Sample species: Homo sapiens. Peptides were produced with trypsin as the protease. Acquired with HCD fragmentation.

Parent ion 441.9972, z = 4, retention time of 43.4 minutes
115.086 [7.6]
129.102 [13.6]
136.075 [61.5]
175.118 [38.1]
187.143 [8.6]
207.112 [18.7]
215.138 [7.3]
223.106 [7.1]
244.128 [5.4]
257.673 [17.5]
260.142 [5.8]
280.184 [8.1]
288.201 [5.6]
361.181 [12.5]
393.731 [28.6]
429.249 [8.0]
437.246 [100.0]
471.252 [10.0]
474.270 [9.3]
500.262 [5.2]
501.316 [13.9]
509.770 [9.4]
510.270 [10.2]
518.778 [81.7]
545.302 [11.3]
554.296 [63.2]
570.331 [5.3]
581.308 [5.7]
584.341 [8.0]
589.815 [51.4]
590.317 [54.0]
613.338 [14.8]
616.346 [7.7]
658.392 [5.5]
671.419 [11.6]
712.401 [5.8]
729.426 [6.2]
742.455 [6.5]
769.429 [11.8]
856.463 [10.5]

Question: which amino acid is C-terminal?
R = arginine.

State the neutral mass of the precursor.
1763.960 Da, calculated as (m/z − 1.00728) × 4.

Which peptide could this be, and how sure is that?
MKTLIAAYSGVLRGER (confidence 98%)

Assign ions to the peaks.
136.075 -> imm(Y), 175.118 -> y(1), 187.143 -> int(TL-CO), 215.138 -> int(TL), 244.128 -> int(SGV), 260.142 -> b(2), 361.181 -> y(3), 393.731 -> y(7)²⁺, 437.246 -> y(8)²⁺, 474.270 -> b(4), 509.770 -> b(10)-H2O²⁺, 510.270 -> b(10)-H2O²⁺ iso1, 518.778 -> b(10)²⁺, 554.296 -> y(10)²⁺, 570.331 -> b(5)-NH3, 589.815 -> y(11)²⁺, 590.317 -> y(11)²⁺ iso1, 613.338 -> y(5)-NH3, 658.392 -> b(6), 712.401 -> b(7)-NH3, 729.426 -> b(7), 769.429 -> y(7)-NH3, 856.463 -> y(8)-NH3

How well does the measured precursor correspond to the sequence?
From the calculated m/z, 442.0002, an error of -6.7 ppm follows.

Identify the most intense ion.
The identity of the m/z 437.246 peak is y(8)²⁺: the last 8 residues (SGVLRGER), charge 2+.

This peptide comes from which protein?
Diacylglycerol O-acyltransferase 2 (DGAT2, Q96PD7), residues 1 to 16.

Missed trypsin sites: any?
The peptide has 2, after K2 and R13.